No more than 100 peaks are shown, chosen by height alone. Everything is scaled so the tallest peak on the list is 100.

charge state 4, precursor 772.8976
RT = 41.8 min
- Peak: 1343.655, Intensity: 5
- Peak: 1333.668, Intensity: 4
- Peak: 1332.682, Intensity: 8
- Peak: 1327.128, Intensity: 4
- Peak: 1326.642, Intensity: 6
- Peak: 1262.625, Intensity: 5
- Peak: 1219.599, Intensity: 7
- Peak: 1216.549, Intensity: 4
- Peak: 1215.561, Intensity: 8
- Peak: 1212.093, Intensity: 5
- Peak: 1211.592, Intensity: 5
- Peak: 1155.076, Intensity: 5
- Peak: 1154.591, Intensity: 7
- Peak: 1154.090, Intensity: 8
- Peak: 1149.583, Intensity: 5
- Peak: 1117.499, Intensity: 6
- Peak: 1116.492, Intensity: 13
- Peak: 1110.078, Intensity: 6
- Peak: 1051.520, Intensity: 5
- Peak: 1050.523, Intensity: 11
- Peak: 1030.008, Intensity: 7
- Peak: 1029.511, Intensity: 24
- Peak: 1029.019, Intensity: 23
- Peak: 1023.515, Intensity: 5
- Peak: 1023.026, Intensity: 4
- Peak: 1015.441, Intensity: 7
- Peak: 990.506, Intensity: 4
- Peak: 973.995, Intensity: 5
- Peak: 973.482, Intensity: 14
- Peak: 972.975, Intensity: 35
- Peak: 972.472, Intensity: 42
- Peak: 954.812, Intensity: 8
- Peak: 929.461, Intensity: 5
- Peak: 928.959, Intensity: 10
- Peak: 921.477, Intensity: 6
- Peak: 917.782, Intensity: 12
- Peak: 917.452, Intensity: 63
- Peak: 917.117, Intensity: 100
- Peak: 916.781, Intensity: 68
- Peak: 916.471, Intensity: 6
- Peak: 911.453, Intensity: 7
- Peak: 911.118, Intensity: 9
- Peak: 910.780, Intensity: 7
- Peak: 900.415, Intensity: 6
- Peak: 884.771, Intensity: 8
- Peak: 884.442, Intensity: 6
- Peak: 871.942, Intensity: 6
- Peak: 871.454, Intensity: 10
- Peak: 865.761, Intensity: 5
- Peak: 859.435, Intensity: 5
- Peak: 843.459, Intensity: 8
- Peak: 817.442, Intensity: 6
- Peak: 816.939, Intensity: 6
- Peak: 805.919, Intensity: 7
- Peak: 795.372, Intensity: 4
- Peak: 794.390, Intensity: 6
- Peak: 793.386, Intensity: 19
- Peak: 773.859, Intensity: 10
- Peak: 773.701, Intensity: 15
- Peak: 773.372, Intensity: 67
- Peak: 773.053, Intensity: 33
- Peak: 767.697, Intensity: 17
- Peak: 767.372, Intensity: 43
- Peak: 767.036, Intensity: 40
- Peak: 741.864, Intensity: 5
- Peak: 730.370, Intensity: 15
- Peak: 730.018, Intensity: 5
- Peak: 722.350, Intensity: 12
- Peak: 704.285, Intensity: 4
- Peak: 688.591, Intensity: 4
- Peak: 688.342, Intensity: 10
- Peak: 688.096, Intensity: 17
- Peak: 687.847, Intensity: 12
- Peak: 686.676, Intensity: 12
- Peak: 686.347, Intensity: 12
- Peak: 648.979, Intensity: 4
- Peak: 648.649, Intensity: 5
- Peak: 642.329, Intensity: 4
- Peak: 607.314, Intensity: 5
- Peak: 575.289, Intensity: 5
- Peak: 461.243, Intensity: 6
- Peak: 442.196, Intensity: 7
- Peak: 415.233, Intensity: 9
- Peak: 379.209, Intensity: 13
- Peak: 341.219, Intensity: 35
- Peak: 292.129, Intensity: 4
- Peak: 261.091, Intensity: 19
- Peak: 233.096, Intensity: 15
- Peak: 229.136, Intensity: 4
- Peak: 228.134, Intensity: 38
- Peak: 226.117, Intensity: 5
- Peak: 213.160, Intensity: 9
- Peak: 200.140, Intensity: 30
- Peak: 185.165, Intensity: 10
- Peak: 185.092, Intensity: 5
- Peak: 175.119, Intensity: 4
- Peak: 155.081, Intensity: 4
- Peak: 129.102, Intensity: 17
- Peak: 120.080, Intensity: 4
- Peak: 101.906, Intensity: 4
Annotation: 120.080 is Imm-F, 175.119 is y1, 200.140 is a2, 226.117 is internal-PGA, 228.134 is b2, 229.136 is b2 isotope, 341.219 is b3, 442.196 is y8-NH3++, 642.329 is y6, 741.864 is b14-NH3++, 859.435 is y15++, 884.442 is y24+++, 884.771 is y24+++ isotope, 900.415 is y8, 916.781 is y25+++, 917.117 is y25+++ isotope, 917.452 is y25+++ 2nd isotope, 917.782 is y25+++ 3rd isotope, 1015.441 is y9, 1023.026 is y18++, 1116.492 is y10, 1117.499 is y10 isotope, 1154.090 is y20++, 1154.591 is y20++ isotope, 1211.592 is y21++, 1212.093 is y21++ isotope, 1215.561 is y11, 1326.642 is y12-NH3, 1343.655 is y12
Top hit: NLIPGATDFDVIDKFVKVTDEESAHTAR - 0.99
Modified residues: none
Elemental formula: C136H214N36O46
Monoisotopic mass: 3087.5513 Da
Intensity explained: 37%
Cleavages seen: 14 of 27
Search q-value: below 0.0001
Protein match: Cysteine synthase (Celly_2721, F0RAH5)
Protein's organism: Cellulophaga lytica
Neutral mass: 3087.561 Da
Order not shown by the fragments: N1-L2, G5-T7, F9-D10, V11-D13, K14-V16, S23-A27

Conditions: The study covers Cellulophaga lytica and Pseudosulfitobacter pseudonitzschiae. Experimental condition: material: cells from agar colonies; medium: RMAR agar (1.2% agar). Proteolysis: trypsin. Peptides were fragmented with HCD and the spectra were recorded on Orbitrap Exploris 480.